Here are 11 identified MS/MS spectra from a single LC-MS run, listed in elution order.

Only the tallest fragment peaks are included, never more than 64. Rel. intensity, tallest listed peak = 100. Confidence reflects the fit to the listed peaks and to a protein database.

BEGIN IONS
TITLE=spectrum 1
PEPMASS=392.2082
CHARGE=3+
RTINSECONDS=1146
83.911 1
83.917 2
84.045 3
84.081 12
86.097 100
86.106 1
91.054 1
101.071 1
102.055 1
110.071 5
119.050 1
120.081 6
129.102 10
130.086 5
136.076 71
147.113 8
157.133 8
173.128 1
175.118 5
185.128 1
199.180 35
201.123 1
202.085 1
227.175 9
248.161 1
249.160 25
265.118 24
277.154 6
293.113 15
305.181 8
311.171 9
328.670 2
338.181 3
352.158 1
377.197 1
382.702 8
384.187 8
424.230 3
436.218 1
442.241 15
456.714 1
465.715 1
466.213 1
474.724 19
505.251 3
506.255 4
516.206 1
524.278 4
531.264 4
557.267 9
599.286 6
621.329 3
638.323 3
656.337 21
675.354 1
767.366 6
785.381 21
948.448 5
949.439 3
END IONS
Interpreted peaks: y1 = 147.113; y2 = 248.161; y3 = 305.181; y4 = 442.241; y5 = 557.267; y6 = 656.337; y6^2+ = 328.670; y7 = 785.381; y8 = 948.448; y8^2+ = 474.724; y9^2+ = 531.264; b2 = 227.175; y1-H2O = 129.102; y1-NH3 = 130.086; y4-H2O = 424.230; y6-H2O = 638.323; y7-H2O = 767.366; y7-H2O^2+ = 384.187; y8-H2O^2+ = 465.715; y8-NH3^2+ = 466.213; a2 = 199.180; internal LY-CO = 249.160; internal YE-CO = 265.118; internal LY = 277.154; internal YE = 293.113; immonium E-H2O = 84.045; immonium K-NH3 = 84.081; immonium L/I = 86.097; immonium E = 102.055; immonium H = 110.071; immonium Y = 136.076
Peptide call: ILYEVDHGTK (0.99)
Error: -0.2 ppm

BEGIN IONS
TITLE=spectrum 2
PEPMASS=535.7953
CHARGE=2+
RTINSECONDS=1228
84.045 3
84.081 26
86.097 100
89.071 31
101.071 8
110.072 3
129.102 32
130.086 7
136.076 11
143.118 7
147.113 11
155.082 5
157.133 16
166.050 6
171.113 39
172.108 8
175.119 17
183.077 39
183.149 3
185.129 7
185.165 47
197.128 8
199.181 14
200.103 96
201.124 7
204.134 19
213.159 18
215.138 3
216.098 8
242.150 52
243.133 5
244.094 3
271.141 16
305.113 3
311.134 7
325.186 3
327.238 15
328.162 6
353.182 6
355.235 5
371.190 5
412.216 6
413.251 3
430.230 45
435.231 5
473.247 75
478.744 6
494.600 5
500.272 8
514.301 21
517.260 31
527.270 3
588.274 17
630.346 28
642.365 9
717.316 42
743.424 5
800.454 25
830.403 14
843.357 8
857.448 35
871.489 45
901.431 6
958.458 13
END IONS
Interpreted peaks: y1 = 147.113; y2 = 204.134; y4 = 430.230; y5 = 517.260; y6 = 630.346; y7 = 743.424; y8 = 800.454; y9 = 871.489; y10^2+ = 500.272; b2 = 200.103; b3 = 271.141; b4 = 328.162; y1-H2O = 129.102; y1-NH3 = 130.086; y4-H2O = 412.216; b2-NH3 = 183.077; b4-NH3 = 311.134; a2 = 172.108; internal IS = 201.124; immonium E-H2O = 84.045; immonium K-NH3 = 84.081; immonium L/I = 86.097; immonium Q = 101.071
Peptide call: AQAGIISPEGK (0.99)
Error: -0.7 ppm
Further peaks fit a co-eluting peptide: LGAIEDPSNR, 2+, precursor 536.28. Ions: b2 = 171.113; y1 = 175.119; b3 = 242.150; b4 = 355.235; y4 = 473.247; y5 = 588.274; y6 = 717.316; y7 = 830.403; y9 = 958.458

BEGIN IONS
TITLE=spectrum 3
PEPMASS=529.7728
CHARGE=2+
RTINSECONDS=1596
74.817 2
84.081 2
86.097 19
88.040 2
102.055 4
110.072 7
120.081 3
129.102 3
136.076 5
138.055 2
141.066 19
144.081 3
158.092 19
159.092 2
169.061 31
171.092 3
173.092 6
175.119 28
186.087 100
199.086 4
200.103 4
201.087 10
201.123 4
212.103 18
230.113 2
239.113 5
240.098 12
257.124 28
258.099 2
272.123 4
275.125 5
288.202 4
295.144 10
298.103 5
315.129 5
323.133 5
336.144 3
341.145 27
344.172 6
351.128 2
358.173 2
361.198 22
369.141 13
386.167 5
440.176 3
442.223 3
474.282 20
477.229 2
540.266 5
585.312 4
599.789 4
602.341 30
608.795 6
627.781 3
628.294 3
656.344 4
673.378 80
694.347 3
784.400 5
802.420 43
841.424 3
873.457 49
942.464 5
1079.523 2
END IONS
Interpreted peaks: y1 = 175.119; y2 = 361.198; y3 = 474.282; y4 = 602.341; y5 = 673.378; y6 = 802.420; y7 = 873.457; b2 = 186.087; b3 = 257.124; b4 = 386.167; y2-NH3 = 344.172; y4-NH3 = 585.312; b2-NH3 = 169.061; b3-H2O = 239.113; b3-NH3 = 240.098; b4-NH3 = 369.141; b5-NH3 = 440.176; a2 = 158.092; a4 = 358.173; internal AE-CO = 173.092; internal AQ = 200.103; internal AE = 201.087; internal AEA = 272.123; internal NAE = 315.129; immonium L/I = 86.097; immonium E = 102.055; immonium W = 159.092
Peptide call: ANAEAQLWR (0.99)
Error: +0.5 ppm

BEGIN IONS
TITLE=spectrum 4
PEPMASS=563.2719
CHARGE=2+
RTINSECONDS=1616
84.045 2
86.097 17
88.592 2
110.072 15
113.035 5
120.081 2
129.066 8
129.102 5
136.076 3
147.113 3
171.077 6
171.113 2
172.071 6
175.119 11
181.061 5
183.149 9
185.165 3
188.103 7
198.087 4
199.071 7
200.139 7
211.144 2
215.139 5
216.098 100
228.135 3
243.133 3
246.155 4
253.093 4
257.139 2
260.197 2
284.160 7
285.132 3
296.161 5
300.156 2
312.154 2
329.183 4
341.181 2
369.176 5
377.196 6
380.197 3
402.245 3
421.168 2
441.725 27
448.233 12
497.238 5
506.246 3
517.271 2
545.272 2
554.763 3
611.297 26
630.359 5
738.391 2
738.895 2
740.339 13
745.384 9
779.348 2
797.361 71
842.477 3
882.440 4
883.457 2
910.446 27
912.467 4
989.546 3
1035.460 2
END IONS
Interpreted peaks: y1 = 175.119; y2 = 246.155; y3 = 377.196; y4 = 448.233; y5 = 611.297; y6 = 740.339; y7 = 797.361; y8 = 910.446; b2 = 216.098; b3 = 329.183; y7-H2O = 779.348; b2-H2O = 198.087; b2-NH3 = 199.071; b3-NH3 = 312.154; b4-NH3 = 369.176; b5-H2O = 497.238; a2 = 188.103; p-NH3^2+ = 554.763; internal IG = 171.113; internal NI-CO = 200.139; internal NI = 228.135; internal IGE = 300.156; immonium E-H2O = 84.045; immonium L/I = 86.097; immonium Y = 136.076
Peptide call: TNIGEYAMAR (0.99)
Error: +0.7 ppm

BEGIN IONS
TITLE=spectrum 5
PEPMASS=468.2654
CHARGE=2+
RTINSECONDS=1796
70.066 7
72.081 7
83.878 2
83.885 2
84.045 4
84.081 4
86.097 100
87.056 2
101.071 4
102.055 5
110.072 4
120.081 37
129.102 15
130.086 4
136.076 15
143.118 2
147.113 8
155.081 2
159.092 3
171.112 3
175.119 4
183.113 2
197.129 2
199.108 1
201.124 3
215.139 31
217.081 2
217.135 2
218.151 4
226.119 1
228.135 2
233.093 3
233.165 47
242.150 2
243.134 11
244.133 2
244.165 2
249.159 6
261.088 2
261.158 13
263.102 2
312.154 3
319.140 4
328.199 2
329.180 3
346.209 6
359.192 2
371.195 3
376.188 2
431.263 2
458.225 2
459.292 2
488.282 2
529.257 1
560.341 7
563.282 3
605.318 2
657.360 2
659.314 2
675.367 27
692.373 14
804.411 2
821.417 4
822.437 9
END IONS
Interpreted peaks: y1 = 147.113; y2 = 218.151; y3 = 346.209; y4 = 459.292; y5 = 560.341; y6 = 675.367; y7 = 822.437; b2 = 261.158; b3 = 376.188; y1-H2O = 129.102; y1-NH3 = 130.086; y2-NH3 = 201.124; y3-H2O = 328.199; y3-NH3 = 329.180; y6-H2O = 657.360; a2 = 233.165; internal TI-H2O = 197.129; internal TI = 215.139; internal DT = 217.081; internal IQ = 242.150; internal FD = 263.102; internal DTIQ = 458.225; immonium Q-NH3 = 84.045; immonium K-NH3 = 84.081; immonium L/I = 86.097; immonium Q = 101.071; immonium F = 120.081
Peptide call: LFDTIQAK (0.99)
Error: +4.1 ppm

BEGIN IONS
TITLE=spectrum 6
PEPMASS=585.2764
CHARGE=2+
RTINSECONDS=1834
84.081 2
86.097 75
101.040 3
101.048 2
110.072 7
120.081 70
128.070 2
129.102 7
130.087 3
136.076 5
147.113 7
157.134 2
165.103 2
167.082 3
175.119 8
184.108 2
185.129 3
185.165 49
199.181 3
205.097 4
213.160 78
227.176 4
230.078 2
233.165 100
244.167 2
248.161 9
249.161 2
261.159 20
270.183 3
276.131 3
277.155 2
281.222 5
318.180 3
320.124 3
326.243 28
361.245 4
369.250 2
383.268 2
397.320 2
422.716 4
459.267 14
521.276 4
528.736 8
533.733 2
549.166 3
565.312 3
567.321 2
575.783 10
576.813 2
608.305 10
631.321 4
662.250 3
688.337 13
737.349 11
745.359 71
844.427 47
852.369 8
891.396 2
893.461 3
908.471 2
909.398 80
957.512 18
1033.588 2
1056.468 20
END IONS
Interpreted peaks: y1 = 147.113; y2 = 248.161; y3 = 361.245; y4 = 521.276; y5 = 608.305; y6 = 737.349; y7 = 852.369; y8 = 909.398; y9 = 1056.468; y9^2+ = 528.736; b2 = 261.159; b3 = 318.180; y1-H2O = 129.102; y1-NH3 = 130.087; a2 = 233.165; internal FG = 205.097; internal FGD = 320.124; immonium K-NH3 = 84.081; immonium L/I = 86.097; immonium F = 120.081
Peptide call: LFGDESC[Carbamidomethyl]ITK (0.99)
Error: -4.4 ppm
Further peaks fit a co-eluting peptide: VLIVGGGDGGVAR, 2+, precursor 585.34. Ions: y1 = 175.119; b2 = 213.160; b3 = 326.243; y5 = 459.267; y8 = 688.337; y9 = 745.359; y10 = 844.427; y11 = 957.512

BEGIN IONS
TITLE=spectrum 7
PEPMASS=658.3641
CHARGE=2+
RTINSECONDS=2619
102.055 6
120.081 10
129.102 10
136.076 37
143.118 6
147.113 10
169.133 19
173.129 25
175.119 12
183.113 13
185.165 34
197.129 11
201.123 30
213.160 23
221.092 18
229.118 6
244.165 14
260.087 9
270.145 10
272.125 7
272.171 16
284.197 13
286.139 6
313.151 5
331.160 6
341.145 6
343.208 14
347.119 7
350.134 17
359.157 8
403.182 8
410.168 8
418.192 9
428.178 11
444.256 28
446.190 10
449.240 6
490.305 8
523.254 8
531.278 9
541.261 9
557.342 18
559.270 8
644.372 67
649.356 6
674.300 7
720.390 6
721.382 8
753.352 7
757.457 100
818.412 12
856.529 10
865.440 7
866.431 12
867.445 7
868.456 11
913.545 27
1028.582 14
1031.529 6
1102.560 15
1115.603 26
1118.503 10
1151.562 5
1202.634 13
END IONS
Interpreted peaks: y1 = 175.119; y2 = 272.171; y3 = 343.208; y4 = 444.256; y5 = 557.342; y6 = 644.372; y7 = 757.457; y8 = 856.529; y9 = 913.545; y10 = 1028.582; y11 = 1115.603; y12 = 1202.634; b2 = 201.123; b4 = 403.182; b6 = 559.270; b2-H2O = 183.113; b3-H2O = 270.145; b6-H2O = 541.261; a2 = 173.129; a6 = 531.278; p-H2O^2+ = 649.356; internal VL-CO = 185.165; internal VL = 213.160; internal SDG = 260.087; internal DGV = 272.125; internal SSDG = 347.119; internal SDGV = 359.157
Peptide call: LSSDGVLSITAPR (0.99)
Error: -0.5 ppm

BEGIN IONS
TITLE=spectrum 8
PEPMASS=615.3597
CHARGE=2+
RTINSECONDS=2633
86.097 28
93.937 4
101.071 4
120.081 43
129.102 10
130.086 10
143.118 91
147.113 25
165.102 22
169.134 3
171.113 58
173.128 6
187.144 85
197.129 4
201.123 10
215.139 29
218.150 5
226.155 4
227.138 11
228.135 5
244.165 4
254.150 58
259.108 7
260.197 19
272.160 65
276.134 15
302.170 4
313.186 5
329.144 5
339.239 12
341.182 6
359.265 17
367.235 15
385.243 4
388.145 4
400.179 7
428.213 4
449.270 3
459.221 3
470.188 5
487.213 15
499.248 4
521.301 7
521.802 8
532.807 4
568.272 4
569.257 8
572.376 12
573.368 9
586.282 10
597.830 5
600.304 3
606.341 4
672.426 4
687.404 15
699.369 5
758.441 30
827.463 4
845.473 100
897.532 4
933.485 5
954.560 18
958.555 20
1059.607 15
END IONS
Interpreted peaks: y1 = 147.113; y2 = 260.197; y3 = 359.265; y5 = 572.376; y6 = 687.404; y7 = 758.441; y8 = 845.473; y9 = 958.555; y10 = 1059.607; b2 = 171.113; b3 = 272.160; b4 = 385.243; y1-H2O = 129.102; y1-NH3 = 130.086; y8-H2O = 827.463; y10-H2O^2+ = 521.301; b3-H2O = 254.150; b4-H2O = 367.235; a2 = 143.118; a3 = 244.165; internal LS-CO = 173.128; internal IT-CO = 187.144; internal IT-H2O = 197.129; internal LS = 201.123; internal IT = 215.139; internal TLS = 302.170; internal NVV = 313.186; internal DNV = 329.144; internal SADN = 388.145; internal ADNV = 400.179; internal DNVV = 428.213; immonium L/I = 86.097; y10-H2O^2+ isotope = 521.802
Peptide call: GITLSADNVVIK (0.99)
Error: +1.7 ppm

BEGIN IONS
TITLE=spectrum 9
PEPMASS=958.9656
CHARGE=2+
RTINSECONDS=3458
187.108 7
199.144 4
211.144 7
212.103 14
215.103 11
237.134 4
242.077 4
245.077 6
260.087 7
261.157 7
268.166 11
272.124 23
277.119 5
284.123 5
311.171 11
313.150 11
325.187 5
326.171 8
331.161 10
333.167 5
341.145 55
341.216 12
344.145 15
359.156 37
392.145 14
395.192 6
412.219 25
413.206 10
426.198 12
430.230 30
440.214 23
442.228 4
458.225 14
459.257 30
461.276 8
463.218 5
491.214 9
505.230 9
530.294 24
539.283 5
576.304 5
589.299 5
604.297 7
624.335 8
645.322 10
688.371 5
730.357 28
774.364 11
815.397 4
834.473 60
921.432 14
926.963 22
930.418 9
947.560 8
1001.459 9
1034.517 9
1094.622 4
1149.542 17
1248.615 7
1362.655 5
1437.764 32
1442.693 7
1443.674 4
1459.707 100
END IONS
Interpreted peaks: y2 = 261.157; y4 = 459.257; y5 = 530.294; y6 = 645.322; y7 = 774.364; y8 = 921.432; y9 = 1034.517; y10 = 1149.542; y11 = 1248.615; y12 = 1362.655; y13 = 1459.707; y13^2+ = 730.357; b3 = 272.124; b4 = 359.156; b5 = 458.225; y4-NH3 = 442.228; y13-NH3 = 1442.693; b4-H2O = 341.145; b5-H2O = 440.214; a4 = 331.161; a5 = 430.230; internal SV = 187.108; internal PN = 212.103; internal VD = 215.103; internal GDS-H2O = 242.077; internal ED = 245.077; internal GDS = 260.087; internal FE = 277.119; internal DAP = 284.123; internal VPN = 311.171; internal PTN = 313.150; internal FED = 392.145; internal PNVD = 426.198; internal DLFE = 505.230; internal PNVDL = 539.283
Peptide call: VGDSVPNVDLFEDAPTNK (0.99)
Error: +0.2 ppm

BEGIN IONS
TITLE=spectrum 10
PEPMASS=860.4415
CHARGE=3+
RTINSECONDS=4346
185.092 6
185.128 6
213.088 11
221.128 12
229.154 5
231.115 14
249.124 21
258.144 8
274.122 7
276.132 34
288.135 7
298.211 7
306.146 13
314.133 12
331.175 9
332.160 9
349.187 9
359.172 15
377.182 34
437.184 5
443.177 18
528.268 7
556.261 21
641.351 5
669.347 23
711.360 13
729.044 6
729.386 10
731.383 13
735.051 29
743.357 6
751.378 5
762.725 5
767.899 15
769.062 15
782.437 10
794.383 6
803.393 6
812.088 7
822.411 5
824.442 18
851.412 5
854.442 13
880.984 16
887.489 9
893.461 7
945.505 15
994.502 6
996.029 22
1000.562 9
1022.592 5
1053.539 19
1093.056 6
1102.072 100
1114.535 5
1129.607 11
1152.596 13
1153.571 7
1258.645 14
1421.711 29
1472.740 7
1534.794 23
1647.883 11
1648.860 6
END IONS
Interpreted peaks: y6 = 731.383; y8 = 1000.562; y9 = 1129.607; y10 = 1258.645; y11 = 1421.711; y11^2+ = 711.360; y12 = 1534.794; y12^2+ = 767.899; y13 = 1647.883; y13^2+ = 824.442; y14^2+ = 880.984; y15^2+ = 945.505; y16^2+ = 996.029; y17^2+ = 1053.539; y18^2+ = 1102.072; b3 = 276.132; b4 = 377.182; b20^2+ = 1152.596; y2-H2O = 258.144; y18-H2O^2+ = 1093.056; b4-H2O = 359.172; a4 = 349.187; p-H2O^3+ = 854.442; internal PD-CO = 185.092; internal PD = 213.088; internal FT-CO = 221.128; internal FT-H2O = 231.115; internal FT = 249.124; internal GFT-H2O = 288.135; internal GFT = 306.146; internal TPD = 314.133; internal PDTE = 443.177; internal PDTEL = 556.261; internal PDTELL = 669.347
Peptide call: AGFTPDTELLLYEEIRPNMIEK (0.99)
Error: +1.5 ppm

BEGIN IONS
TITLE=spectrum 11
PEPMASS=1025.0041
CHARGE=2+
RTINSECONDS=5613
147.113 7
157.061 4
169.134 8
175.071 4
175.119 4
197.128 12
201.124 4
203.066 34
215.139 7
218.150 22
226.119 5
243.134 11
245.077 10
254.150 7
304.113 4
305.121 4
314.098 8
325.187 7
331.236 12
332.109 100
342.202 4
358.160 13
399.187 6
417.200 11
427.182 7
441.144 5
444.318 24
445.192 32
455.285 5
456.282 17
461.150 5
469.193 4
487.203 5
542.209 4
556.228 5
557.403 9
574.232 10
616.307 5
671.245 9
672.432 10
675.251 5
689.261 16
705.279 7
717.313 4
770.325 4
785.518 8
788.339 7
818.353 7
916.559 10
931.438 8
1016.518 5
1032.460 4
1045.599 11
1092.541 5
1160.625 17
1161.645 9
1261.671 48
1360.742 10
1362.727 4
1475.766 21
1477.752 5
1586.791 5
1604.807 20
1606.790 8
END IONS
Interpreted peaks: y1 = 147.113; y2 = 218.150; y3 = 331.236; y4 = 444.318; y5 = 557.403; y6 = 672.432; y7 = 785.518; y8 = 916.559; y9 = 1045.599; y10 = 1160.625; y11 = 1261.671; y12 = 1360.742; y13 = 1475.766; y14 = 1604.807; b2 = 203.066; b3 = 332.109; b4 = 445.192; b5 = 574.232; b6 = 689.261; b7 = 788.339; y2-NH3 = 201.124; y14-H2O = 1586.791; b3-H2O = 314.098; b4-H2O = 427.182; b5-H2O = 556.228; b6-H2O = 671.245; b7-H2O = 770.325; a2 = 175.071; a3 = 304.113; a4 = 417.200; internal EI-CO = 215.139; internal EI = 243.134; internal DE = 245.077; internal LDI = 342.202; internal DEI = 358.160; internal LDIL = 455.285; internal DEIE = 487.203
Peptide call: SDEIEDVTDEMLDILIAK (0.99)
Error: +3.2 ppm

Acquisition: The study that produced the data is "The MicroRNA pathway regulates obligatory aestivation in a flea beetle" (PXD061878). The sample material stems from Psylliodes chrysocephalus. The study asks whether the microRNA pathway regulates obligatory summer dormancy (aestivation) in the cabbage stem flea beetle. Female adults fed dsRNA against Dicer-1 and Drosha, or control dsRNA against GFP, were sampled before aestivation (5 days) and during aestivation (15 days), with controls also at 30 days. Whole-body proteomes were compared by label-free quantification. Recorded for this sample: material: whole body, adult females (pool of 4). Protein cleavage by trypsin. Acquisition: HCD on Q Exactive.